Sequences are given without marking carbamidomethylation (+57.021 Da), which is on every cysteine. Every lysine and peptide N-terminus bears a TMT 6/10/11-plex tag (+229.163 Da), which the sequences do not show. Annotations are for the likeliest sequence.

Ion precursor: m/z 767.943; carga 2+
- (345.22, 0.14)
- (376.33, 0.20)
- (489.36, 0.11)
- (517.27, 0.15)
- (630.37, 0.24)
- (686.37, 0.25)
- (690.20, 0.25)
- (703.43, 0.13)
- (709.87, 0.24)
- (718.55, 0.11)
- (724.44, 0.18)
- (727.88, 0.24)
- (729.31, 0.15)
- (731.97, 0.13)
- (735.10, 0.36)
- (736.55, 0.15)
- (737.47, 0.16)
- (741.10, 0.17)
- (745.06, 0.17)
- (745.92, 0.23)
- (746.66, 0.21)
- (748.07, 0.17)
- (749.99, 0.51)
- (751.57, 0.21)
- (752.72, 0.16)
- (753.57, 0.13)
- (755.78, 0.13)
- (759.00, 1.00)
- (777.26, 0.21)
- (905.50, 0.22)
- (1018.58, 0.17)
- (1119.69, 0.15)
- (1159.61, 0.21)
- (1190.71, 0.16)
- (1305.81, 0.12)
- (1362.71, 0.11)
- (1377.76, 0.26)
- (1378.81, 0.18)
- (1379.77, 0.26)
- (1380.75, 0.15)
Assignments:
345.22,b1
376.33,y1
489.36,y2
517.27,b3
630.37,b4
759.00,parent-H2O²⁺
905.50,y6
1018.58,y7
1119.69,y8
1159.61,b9
1190.71,y9
Call: DATLQSSNLK
Match probability: 99%
Runners-up: none
Modified residues: only the fixed ones
Theoretical neutral mass: 1533.8768 Da
Share of listed intensity explained: 32%
Bond coverage: 6 of 9
Neutral mass: 1533.871 Da

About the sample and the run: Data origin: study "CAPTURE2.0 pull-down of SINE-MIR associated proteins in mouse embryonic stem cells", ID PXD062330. Sample origin: Mus musculus. Recorded for this sample: strain: embryonic stem cells; material: cells; extract: CAPTURE2.0 biotin pull-down (biotinylated dCas9 with MIR-targeting sgRNAs). The proteins had been digested by trypsin. Fragmentation was carried out by CID, with Orbitrap Eclipse as the instrument. MS2 resolution: low (0.5 m/z tolerance).